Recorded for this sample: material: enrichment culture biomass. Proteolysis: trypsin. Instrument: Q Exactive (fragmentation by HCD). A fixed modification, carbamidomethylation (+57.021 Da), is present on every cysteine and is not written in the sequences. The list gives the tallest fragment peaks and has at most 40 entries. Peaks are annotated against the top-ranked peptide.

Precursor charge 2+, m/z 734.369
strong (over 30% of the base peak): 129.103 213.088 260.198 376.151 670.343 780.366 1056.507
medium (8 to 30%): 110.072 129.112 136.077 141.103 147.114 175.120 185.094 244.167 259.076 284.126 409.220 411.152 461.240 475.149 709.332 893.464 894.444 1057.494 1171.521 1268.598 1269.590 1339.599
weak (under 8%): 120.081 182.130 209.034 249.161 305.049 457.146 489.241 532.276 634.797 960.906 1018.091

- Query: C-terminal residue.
  R, that is, arginine.

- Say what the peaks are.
  780.366 is y7+ | 670.343 is b6-H2O+ | 376.151 is int PDY | 1056.507 is y9+ | 709.332 is y6+ | 1268.598 is y11+ | 893.464 is y8+ | 136.077 is immonium Y | 175.120 is y1+ | 1171.521 is y10+ | 409.220 is y3+ | 284.126 is int APD | 634.797 is y11++ | 182.130 is b2-H2O+

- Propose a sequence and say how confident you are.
  KAPDYIAGNEAYR [99%]

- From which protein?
  Cytochrome c family protein (KsCSTR_29640, Q1Q5N8, Kuenenia stuttgartiensis), residues 235 to 247.

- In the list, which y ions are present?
  y1, y3, y6, y7, y8, y9, y10 and y11.